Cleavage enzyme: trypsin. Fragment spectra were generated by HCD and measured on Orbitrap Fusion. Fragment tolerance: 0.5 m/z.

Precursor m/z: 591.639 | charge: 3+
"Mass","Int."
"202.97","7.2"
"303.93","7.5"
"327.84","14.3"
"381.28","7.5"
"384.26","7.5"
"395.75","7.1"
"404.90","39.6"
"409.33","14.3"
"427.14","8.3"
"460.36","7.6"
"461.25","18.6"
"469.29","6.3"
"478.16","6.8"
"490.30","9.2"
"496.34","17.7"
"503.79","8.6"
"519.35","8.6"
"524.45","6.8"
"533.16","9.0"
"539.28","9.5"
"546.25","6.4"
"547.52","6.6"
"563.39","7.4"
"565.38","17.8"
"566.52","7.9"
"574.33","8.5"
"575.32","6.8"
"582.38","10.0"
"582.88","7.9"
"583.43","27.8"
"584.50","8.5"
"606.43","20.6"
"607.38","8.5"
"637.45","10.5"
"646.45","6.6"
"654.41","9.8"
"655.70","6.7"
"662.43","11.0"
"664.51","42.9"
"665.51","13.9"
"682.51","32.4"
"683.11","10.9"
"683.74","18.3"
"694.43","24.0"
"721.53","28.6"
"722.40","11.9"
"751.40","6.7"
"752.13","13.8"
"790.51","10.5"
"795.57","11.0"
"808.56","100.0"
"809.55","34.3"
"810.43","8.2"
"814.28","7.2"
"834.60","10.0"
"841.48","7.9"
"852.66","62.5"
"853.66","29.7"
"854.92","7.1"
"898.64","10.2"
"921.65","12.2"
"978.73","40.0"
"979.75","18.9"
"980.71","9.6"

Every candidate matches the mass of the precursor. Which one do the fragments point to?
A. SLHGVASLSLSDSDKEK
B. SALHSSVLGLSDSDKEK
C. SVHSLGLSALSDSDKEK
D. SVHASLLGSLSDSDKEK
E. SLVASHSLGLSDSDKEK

Final answer: B, SALHSSVLGLSDSDKEK.

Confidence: near certain
Assigned peaks: 808.56 (y7), 852.66 (b9), 664.51 (b7-H2O), 978.73 (y9), 404.90 (y7 2+), 809.55 (y7 M+1), 682.51 (b7), 853.66 (b9 M+1), 721.53 (y6), 583.43 (b6), 606.43 (y5), 979.75 (y9 M+1), 461.25 (y8 2+), 565.38 (b6-H2O), 496.34 (b5), 409.33 (b4), 665.51 (b7-H2O M+1), 921.65 (y8), 722.40 (y6 M+1), 795.57 (b8), 683.11 (y13 2+), 790.51 (y7-H2O), 834.60 (b9-H2O or y16-H2O 2+), 539.28 (y15 3+), 519.35 (y4), 607.38 (y5 M+1), 566.52 (b6-H2O M+1), 303.93 (y5 2+), 202.97 (y3 2+), 814.28 (b16 2+), 751.40 (y14 2+)